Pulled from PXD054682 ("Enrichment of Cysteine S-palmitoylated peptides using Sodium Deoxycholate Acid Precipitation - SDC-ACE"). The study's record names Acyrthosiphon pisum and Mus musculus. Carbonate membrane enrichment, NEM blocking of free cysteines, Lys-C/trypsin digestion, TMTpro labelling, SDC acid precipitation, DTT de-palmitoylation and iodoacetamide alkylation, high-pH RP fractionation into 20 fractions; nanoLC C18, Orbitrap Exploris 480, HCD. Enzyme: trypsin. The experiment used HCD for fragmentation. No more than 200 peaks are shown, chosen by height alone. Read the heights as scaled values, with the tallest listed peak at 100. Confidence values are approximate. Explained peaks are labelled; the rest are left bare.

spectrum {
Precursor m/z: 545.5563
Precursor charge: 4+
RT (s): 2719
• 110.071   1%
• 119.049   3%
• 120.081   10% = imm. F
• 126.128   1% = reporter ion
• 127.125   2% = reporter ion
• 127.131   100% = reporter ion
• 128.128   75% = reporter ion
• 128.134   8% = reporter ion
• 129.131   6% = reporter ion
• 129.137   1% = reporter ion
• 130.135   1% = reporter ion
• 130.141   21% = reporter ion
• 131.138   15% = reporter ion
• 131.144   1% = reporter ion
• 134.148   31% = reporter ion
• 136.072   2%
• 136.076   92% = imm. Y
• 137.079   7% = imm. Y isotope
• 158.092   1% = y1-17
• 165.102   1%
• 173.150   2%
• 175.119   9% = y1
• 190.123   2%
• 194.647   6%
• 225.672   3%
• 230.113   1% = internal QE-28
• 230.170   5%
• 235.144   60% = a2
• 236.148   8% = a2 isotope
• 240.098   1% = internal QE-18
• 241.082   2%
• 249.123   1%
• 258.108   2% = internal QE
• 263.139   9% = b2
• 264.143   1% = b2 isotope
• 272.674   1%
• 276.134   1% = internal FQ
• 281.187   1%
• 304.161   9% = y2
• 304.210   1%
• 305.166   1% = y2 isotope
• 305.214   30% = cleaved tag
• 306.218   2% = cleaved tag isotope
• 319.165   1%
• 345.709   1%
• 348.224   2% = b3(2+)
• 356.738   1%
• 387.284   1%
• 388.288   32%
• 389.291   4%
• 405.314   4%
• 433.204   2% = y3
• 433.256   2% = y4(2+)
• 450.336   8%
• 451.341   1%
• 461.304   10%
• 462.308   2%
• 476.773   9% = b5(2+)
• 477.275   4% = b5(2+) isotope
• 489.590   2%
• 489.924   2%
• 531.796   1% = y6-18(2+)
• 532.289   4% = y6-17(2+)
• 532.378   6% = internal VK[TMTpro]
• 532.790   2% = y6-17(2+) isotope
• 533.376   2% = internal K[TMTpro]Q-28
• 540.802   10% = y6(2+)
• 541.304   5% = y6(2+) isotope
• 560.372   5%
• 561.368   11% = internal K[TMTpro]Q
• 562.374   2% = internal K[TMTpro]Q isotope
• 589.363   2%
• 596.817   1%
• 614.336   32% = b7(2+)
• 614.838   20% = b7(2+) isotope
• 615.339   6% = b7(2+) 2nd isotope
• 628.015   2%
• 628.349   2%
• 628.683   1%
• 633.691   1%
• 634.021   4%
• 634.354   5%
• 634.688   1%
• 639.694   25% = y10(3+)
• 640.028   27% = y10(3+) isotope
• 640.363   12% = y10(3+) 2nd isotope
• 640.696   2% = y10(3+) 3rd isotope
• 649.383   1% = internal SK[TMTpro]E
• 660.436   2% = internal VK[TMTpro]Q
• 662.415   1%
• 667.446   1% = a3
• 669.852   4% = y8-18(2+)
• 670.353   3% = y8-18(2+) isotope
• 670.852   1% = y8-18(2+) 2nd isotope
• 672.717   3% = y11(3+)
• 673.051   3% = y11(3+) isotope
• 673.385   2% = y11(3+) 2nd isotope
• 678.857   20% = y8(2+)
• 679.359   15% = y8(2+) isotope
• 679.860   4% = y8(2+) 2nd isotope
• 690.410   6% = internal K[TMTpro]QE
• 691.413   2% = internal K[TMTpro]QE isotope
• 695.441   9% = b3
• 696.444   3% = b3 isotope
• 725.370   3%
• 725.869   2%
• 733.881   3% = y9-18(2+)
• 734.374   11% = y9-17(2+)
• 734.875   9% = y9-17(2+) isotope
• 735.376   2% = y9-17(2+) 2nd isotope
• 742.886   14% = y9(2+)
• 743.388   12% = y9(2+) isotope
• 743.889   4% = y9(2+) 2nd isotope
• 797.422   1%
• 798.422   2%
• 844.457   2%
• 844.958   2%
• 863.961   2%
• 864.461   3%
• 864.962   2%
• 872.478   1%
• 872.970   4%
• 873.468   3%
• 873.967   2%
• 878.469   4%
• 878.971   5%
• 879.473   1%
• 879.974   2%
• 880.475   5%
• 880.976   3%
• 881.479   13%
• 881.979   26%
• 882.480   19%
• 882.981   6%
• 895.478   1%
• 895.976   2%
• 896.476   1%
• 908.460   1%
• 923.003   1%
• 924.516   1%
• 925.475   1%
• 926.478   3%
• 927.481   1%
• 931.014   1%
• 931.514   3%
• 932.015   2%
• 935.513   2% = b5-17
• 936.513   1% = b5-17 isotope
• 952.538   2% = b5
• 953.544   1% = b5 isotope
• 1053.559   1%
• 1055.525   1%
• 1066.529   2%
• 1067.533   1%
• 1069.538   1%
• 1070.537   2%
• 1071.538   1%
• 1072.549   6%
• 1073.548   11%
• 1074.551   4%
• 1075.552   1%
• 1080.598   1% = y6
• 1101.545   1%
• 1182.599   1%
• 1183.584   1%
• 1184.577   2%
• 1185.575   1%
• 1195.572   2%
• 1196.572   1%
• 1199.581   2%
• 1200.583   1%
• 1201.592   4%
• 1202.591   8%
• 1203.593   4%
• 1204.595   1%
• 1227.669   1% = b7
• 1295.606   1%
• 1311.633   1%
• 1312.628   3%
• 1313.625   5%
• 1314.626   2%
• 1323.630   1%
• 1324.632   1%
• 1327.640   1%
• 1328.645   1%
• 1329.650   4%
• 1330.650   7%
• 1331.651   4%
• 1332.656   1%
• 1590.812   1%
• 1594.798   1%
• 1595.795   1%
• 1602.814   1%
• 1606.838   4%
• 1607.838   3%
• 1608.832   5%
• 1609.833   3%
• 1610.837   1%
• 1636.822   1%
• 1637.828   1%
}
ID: YVK[TMTpro]QEFQSK[TMTpro]EER
Confidence: 99%
Next best: -
Modifications: a TMTpro tag on K3 and a TMTpro tag on K9; Chemical formula: C85[13C]14H157N21[15N]4O29; Theoretical neutral mass: 2178.1930 Da; Explained intensity: 69%; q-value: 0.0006; Organism: Mus musculus; Observed mass: 2178.196 Da; Order not shown by the fragments: none